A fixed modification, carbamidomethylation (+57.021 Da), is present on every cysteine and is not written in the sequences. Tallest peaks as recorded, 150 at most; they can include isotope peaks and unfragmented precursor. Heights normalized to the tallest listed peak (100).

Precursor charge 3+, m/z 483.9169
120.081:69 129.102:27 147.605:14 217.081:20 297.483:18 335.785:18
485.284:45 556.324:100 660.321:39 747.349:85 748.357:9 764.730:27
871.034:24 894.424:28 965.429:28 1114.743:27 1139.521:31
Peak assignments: imm(F) at 120.081 | b6 at 556.324 | y6 at 660.321 | y7 at 747.349 | y7 iso1 at 748.357 | y8 at 894.424
Assignment: RSGAIAFSGAYHGR
Estimated confidence: low
Competing matches: none
Observed mass: 1448.729 Da

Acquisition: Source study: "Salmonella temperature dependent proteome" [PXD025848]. This sample is of Salmonella enterica subsp. enterica serovar Typhimurium str. 14028S origin. The sample: strain: 14028s (NCTC 12023); genotype: wild type; material: whole cell lysate; treatment: growth temperature 20 °C; medium: LB medium. Protease for the digest: trypsin. The peptides were measured on Q Exactive.